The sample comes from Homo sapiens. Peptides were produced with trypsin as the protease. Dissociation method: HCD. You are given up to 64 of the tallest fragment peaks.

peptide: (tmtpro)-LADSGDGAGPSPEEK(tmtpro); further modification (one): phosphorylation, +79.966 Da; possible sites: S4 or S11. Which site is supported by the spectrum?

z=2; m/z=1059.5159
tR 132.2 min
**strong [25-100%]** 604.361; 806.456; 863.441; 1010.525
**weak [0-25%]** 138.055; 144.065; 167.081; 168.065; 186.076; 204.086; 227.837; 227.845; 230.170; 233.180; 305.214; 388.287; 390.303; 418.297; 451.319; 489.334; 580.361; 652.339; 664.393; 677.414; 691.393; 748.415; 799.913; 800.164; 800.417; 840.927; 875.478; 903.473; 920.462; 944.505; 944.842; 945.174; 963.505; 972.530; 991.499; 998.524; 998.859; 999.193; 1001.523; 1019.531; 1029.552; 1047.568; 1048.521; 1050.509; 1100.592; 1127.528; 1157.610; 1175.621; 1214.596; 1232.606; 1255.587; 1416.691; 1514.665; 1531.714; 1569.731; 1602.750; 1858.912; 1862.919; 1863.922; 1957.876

Putting the modification on S11 matches b(6) at 863.441, b(8) at 991.499 and b(9) at 1048.521; putting it on S4 does not. The modified residue is S11: (tmtpro)-LADSGDGAGPS(ph)PEEK(tmtpro).

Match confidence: very strong, 99%
Peak identities:
451.319,y(1) +K(tmtpro)
580.361,y(2) +E
806.456,y(4) +PE
1127.528,y(7) +GPS(ph)
1255.587,y(9) +GA
1514.665,y(12) +SGD
418.297,b(1) +(tmtpro)-L
489.334,b(2) +A
604.361,b(3) +D
691.393,b(4) +S
748.415,b(5) +G
863.441,b(6) +D
920.462,b(7) +G
991.499,b(8) +A
1048.521,b(9) +G
875.478,y(5)-H3PO4
972.530,y(6)-H3PO4
1029.552,y(7)-H3PO4
1100.592,y(8)-H3PO4
1157.610,y(9)-H3PO4
1416.691,y(12)-H3PO4
1531.714,y(13)-H3PO4
1602.750,y(14)-H3PO4
1214.596,b(11)-H3PO4
1569.731,b(14)-H3PO4
390.303,a(1)
963.505,a(8)
1010.525,precursor-H3PO4++
1050.509,precursor-H2O++
305.214,whole tag